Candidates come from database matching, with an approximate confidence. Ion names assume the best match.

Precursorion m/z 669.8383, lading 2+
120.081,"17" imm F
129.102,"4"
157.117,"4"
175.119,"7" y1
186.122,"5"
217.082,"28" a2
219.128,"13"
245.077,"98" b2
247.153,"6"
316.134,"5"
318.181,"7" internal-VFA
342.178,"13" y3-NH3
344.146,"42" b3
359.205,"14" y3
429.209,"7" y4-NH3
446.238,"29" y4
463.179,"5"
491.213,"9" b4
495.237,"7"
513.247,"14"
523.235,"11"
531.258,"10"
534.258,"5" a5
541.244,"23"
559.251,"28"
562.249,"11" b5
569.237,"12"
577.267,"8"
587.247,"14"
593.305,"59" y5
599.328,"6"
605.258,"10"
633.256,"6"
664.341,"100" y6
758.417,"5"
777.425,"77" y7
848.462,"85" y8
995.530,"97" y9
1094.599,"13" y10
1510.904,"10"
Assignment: DEVFALAFSPSR
Confidence: high, 99%
Mods: none; Monoisotopic mass: 1337.6616 Da; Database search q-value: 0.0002; Residues whose order the peaks leave open: D1-E2, P10-S11

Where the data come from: Digestion: trypsin.